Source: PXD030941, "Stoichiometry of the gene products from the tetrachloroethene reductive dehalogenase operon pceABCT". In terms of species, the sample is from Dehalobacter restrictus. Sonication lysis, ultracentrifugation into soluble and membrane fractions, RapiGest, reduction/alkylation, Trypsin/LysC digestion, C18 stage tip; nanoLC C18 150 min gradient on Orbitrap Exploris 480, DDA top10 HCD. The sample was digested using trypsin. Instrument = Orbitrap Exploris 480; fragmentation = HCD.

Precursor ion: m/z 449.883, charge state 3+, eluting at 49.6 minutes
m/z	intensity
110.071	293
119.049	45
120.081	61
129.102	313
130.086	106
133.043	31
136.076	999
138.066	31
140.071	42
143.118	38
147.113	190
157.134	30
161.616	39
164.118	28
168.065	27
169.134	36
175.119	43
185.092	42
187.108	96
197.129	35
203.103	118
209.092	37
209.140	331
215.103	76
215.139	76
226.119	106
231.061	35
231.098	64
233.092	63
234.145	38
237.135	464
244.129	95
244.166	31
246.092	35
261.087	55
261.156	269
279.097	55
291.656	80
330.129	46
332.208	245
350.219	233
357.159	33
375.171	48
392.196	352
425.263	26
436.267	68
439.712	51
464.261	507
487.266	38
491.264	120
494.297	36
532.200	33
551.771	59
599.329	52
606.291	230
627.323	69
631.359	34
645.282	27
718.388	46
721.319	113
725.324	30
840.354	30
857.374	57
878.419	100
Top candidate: HVLNYDDVMNK - almost certain, 99%
Modifications: none | Formula: C58H90N16O19S | Calculated mass: 1346.6289 Da | Bonds covered: 9 of 10 | Protein: Protein translocase subunit SecA (secA, A0A857DLM9) | Species: Dehalobacter restrictus | Order not shown by the fragments: H1-V2
Peak assignments:
110.071	293	immonium H
119.049	45	n/a
120.081	61	n/a
129.102	313	y1-H2O
130.086	106	y1-NH3
133.043	31	n/a
136.076	999	immonium Y
138.066	31	n/a
140.071	42	n/a
143.118	38	n/a
147.113	190	y1
157.134	30	n/a
161.616	39	n/a
164.118	28	n/a
168.065	27	n/a
169.134	36	n/a
175.119	43	n/a
185.092	42	n/a
187.108	96	internal DV-CO
197.129	35	n/a
203.103	118	n/a
209.092	37	n/a
209.140	331	a2
215.103	76	internal DV
215.139	76	n/a
226.119	106	n/a
231.061	35	internal DD
231.098	64	n/a
233.092	63	n/a
234.145	38	n/a
237.135	464	b2
244.129	95	y2-NH3
244.166	31	n/a
246.092	35	internal MN
261.087	55	n/a
261.156	269	y2
279.097	55	internal YD
291.656	80	n/a
330.129	46	internal DDV
332.208	245	b3-H2O
350.219	233	b3
357.159	33	n/a
375.171	48	y3-NH3
392.196	352	y3
425.263	26	n/a
436.267	68	a4
439.712	51	n/a
464.261	507	b4
487.266	38	n/a
491.264	120	y4
494.297	36	n/a
532.200	33	n/a
551.771	59	n/a
599.329	52	a5
606.291	230	y5
627.323	69	b5
631.359	34	n/a
645.282	27	n/a
718.388	46	n/a
721.319	113	y6
725.324	30	b6-NH3
840.354	30	b7-NH3
857.374	57	b7
878.419	100	n/a